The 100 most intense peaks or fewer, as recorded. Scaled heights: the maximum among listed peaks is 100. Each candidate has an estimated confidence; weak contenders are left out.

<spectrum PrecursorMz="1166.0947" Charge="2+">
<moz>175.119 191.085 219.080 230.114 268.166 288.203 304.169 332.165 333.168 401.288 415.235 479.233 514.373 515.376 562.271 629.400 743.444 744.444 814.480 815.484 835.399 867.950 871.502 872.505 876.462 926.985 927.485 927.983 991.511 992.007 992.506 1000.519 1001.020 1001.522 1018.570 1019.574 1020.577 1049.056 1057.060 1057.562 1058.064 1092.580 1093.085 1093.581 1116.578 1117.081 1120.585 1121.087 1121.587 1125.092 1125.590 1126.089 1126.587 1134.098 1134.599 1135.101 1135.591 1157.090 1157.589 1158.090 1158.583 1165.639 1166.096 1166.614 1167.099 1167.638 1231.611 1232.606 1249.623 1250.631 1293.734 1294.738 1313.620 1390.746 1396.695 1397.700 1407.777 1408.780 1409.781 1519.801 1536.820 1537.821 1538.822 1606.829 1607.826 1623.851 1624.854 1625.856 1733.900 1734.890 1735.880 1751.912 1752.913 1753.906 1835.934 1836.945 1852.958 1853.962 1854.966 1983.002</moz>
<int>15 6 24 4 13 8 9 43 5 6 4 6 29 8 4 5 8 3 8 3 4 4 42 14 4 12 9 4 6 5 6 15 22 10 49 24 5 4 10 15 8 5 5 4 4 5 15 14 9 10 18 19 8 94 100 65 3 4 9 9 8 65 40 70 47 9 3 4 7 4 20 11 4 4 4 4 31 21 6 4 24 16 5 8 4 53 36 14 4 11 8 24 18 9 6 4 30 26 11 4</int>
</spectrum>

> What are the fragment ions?
175.119 (y1); 191.085 (a2); 219.080 (b2); 230.114 (int TQ); 268.166 (b3-CH4SO); 288.203 (y2); 304.169 (a3); 332.165 (b3); 333.168 (b3 13C); 401.288 (y3); 415.235 (b4-CH4SO); 479.233 (b4); 514.373 (y4); 515.376 (y4 13C); 562.271 (b5-H2O); 629.400 (y5); 743.444 (y6); 744.444 (y6 13C); 814.480 (y7); 815.484 (y7 13C); 867.950 (y15-NH3++); 871.502 (y8); 872.505 (y8 13C); 876.462 (y15++); 926.985 (y16++); 927.485 (y16++ 13C); 927.983 (y16++ 13C2); 991.511 (y17-H2O++); 992.007 (y17-H2O++ 13C); 992.506 (y17-H2O++ 13C2); 1000.519 (y17++); 1001.020 (y17++ 13C); 1001.522 (y17++ 13C2); 1018.570 (y9); 1019.574 (y9 13C); 1020.577 (y9 13C2); 1057.060 (y18++); 1057.562 (y18++ 13C); 1058.064 (y18++ 13C2); 1092.580 (y19++); 1093.085 (y19++ 13C); 1093.581 (y19++ 13C2); 1134.098 (precursor-CH4SO++); 1134.599 (precursor-CH4SO++ 13C); 1135.101 (precursor-CH4SO++ 13C2); 1135.591 (precursor-CH4SO++ 13C3); 1157.090 (precursor-H2O++); 1157.589 (precursor-NH3++); 1158.090 (precursor-NH3++ 13C); 1158.583 (precursor-NH3++ 13C2); 1166.096 (precursor++); 1166.614 (precursor++ 13C); 1167.099 (precursor++ 13C2); 1249.623 (b11-CH4SO); 1250.631 (b11-CH4SO 13C); 1293.734 (y11); 1294.738 (y11 13C); 1313.620 (b11); 1390.746 (y12-NH3); 1396.695 (b12-CH4SO); 1397.700 (b12-CH4SO 13C); 1407.777 (y12); 1408.780 (y12 13C); 1409.781 (y12 13C2); 1519.801 (y13-NH3); 1536.820 (y13); 1537.821 (y13 13C); 1538.822 (y13 13C2); 1606.829 (y14-NH3); 1607.826 (y14-NH3 13C); 1623.851 (y14); 1624.854 (y14 13C); 1625.856 (y14 13C2); 1733.900 (y15-H2O); 1734.890 (y15-NH3); 1735.880 (y15-NH3 13C); 1751.912 (y15); 1752.913 (y15 13C); 1753.906 (y15 13C2); 1835.934 (y16-NH3); 1836.945 (y16-NH3 13C); 1852.958 (y16); 1853.962 (y16 13C); 1854.966 (y16 13C2); 1983.002 (y17-NH3)

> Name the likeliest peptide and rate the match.
  M(ox)AIFTQSENKFFGANDLILR - 0.99

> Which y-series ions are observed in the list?
y1, y2, y3, y4, y5, y6, y7, y8, y9, y11, y12, y13, y14, y15, y16, y17, y18 and y19.

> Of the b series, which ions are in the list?
b2, b3, b4 and b11.

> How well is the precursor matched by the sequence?
Referenced to the computed m/z of 1166.0937, the error is +0.8 ppm.